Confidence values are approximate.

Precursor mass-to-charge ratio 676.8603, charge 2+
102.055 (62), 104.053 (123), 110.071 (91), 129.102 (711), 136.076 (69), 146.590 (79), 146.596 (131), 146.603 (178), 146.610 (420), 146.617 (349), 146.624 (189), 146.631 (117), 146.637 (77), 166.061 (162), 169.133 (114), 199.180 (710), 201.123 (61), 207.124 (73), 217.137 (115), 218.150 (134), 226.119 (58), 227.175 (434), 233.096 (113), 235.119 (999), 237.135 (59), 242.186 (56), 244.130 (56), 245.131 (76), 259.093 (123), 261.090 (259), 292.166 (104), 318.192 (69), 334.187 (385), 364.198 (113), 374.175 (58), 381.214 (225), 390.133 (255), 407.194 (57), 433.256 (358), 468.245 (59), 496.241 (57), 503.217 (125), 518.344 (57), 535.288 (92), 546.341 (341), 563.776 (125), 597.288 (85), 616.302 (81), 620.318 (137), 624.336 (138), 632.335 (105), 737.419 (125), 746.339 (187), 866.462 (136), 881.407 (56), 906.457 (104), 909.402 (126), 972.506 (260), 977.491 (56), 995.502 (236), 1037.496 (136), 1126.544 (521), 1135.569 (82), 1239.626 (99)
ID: ILMEEIKDYKA
Confidence in the match: very strong, 99%
Mods: none; Calculated monoisotopic mass: 1351.7057 Da; Precursor mass error: +0.2 ppm; Intensity explained: 40%; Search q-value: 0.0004; Source protein: E3 ubiquitin-protein ligase BRE1A (RNF20, Q5VTR2); Position in protein: 908-918; Taxon: Homo sapiens
Identified fragments:
102.055 62 immonium E
104.053 123 immonium M
110.071 91 unassigned
129.102 711 unassigned
136.076 69 immonium Y
146.590 79 unassigned
146.596 131 unassigned
146.603 178 unassigned
146.610 420 unassigned
146.617 349 unassigned
146.624 189 unassigned
146.631 117 unassigned
146.637 77 unassigned
166.061 162 unassigned
169.133 114 unassigned
199.180 710 a2
201.123 61 y2-NH3
207.124 73 unassigned
217.137 115 unassigned
218.150 134 y2
226.119 58 unassigned
227.175 434 b2
233.096 113 unassigned
235.119 999 unassigned
237.135 59 unassigned
242.186 56 unassigned
244.130 56 unassigned
245.131 76 unassigned
259.093 123 unassigned
261.090 259 unassigned
292.166 104 unassigned
318.192 69 unassigned
334.187 385 unassigned
364.198 113 unassigned
374.175 58 internal LME
381.214 225 y3
390.133 255 internal MEE
407.194 57 internal KDY
433.256 358 unassigned
468.245 59 unassigned
496.241 57 y4
503.217 125 internal LMEE
518.344 57 unassigned
535.288 92 internal KDYK
546.341 341 unassigned
563.776 125 y9(2+)
597.288 85 unassigned
616.302 81 b5
620.318 137 y10(2+)
624.336 138 y5
632.335 105 b10(2+)
737.419 125 y6
746.339 187 unassigned
866.462 136 y7
881.407 56 unassigned
906.457 104 unassigned
909.402 126 unassigned
972.506 260 b8
977.491 56 y8-H2O
995.502 236 y8
1037.496 136 unassigned
1126.544 521 y9
1135.569 82 b9
1239.626 99 y10

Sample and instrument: The biological source of the sample is Homo sapiens. Sample conditions: run type: fraction series; strain: SK-N-MC expressing HLA-A*02:01; material: cells; health: Ewing sarcoma; treatment: interferon gamma; dose: 100 IU/mL; time: 24 h; extract: HLA class I peptides (bb7.2 immunoprecipitation); fraction: 10. Proteolytic digestion was not part of the sample preparation. The fragmentation method was HCD, and the measurements were made on Orbitrap Fusion.